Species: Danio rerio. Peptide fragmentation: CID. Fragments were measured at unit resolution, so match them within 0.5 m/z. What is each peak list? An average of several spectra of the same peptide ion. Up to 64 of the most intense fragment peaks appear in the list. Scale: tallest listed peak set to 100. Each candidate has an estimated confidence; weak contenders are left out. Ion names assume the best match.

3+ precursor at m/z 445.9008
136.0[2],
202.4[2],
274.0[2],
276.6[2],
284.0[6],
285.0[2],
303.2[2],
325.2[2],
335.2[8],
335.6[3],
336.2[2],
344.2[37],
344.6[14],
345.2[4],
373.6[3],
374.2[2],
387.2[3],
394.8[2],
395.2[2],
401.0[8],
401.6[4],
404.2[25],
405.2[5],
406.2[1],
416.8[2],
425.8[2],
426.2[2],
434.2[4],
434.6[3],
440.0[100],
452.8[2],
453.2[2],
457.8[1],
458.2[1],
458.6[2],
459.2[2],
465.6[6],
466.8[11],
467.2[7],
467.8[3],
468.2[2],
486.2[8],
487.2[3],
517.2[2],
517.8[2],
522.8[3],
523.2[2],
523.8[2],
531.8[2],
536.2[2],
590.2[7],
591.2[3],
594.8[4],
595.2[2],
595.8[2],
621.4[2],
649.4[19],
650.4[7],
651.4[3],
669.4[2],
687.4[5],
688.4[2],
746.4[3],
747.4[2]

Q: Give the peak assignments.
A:
- 303.2: y(2) +QR
- 404.2: y(3) +T
- 590.2: y(4) +W
- 687.4: y(5) +P
- 344.2: y(5)²⁺
- 425.8: y(6)²⁺ +Y
- 486.2: b(4)
- 649.4: b(5) +Y
- 746.4: b(6) +P
- 335.2: y(5)-H2O²⁺
- 440.0: prec-H2O³⁺
- 405.2: y(3) M+1
- 487.2: b(4) M+1
- 591.2: y(4) M+1
- 650.4: b(5) M+1
- 688.4: y(5) M+1
- 747.4: b(6) M+1

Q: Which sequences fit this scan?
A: C[+57.0215]LIVYPWTQR (high)

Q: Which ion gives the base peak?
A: m/z: 440.0 | Ion: prec-H2O³⁺ | Description: the whole peptide after loss of water

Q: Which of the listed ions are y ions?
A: y2, y3, y4, y5 and y6.

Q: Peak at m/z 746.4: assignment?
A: m/z 746.4 = b(6); the first 6 residues (CLIVYP), charge 1+.